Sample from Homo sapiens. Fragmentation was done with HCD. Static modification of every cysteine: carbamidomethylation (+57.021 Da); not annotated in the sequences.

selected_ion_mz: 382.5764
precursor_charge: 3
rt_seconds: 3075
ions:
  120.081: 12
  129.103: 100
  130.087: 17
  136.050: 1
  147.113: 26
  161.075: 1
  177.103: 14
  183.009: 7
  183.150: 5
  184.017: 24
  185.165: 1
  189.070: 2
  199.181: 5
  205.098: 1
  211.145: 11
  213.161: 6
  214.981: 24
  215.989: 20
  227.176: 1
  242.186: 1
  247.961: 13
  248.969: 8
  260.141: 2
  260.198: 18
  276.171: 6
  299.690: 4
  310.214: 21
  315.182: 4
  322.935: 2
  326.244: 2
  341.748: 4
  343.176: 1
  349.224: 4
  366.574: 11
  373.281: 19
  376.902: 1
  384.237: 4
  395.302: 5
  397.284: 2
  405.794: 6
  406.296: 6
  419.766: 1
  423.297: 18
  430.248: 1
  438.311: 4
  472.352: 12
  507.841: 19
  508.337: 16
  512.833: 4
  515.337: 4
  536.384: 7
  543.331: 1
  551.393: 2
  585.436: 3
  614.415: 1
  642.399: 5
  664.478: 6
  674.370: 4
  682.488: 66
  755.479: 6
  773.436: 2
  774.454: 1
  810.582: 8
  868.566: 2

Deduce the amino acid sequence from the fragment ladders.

Precursor m/z = 382.5764, charge = 3+, neutral mass = 1144.707 Da.

We read the y series from the C-terminus, starting from water plus a proton (19.018):
y1 147.113: +128.095 = K
y2 260.198: +113.085 = L/I
y3 373.281: +113.083 = L/I
y4 472.352: +99.071 = V
y5 585.436: +113.084 = L/I
y6 682.488: +97.052 = P
y7 810.582: +128.094 = K
Final y -> MH+: 335.13 = a gap that this step does not resolve

For the b series, read from the N-terminus and start from a proton (1.007):
b2 189.070: +188.063 = a mass that would fit G + M, or S + T
b(n) 674.370: +485.300 = a gap that this step does not resolve
b(n) 773.436: +99.066 = V
The last b ion falls 354.27 short of MH+ minus water, which corresponds to a gap that this step does not resolve

Across the two ladders, b 189.070 to the complement of y 810.582: 147.07 = F

Partial sequence: {188.063}FKPLVLLK. Any L could be I.

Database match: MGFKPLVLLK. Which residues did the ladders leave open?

188.063 = MG (calculated 188.062)
Total: 1144.704 Da calculated, 1144.707 Da from the precursor.

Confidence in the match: 99%
Interpreted peaks: 129.103 (y1-H2O), 682.488 (y6), 147.113 (y1), 310.214 (internal PLV), 507.841 (y9^2), 373.281 (y3), 260.198 (y2), 423.297 (internal PLVL), 130.087 (y1-NH3), 472.352 (y4), 120.081 (immonium F), 810.582 (y7), 536.384 (internal PLVLL), 406.296 (y7^2 13C), 405.794 (y7^2), 341.748 (y6^2), 674.370 (b6), 438.311 (internal KPLV), 585.436 (y5), 773.436 (b7), 397.284 (y7-NH3^2), 189.070 (b2), 326.244 (internal LVL), 242.186 (y2-H2O), 430.248 (internal GFKP), 376.902 (precursor-NH3^3), 161.075 (a2)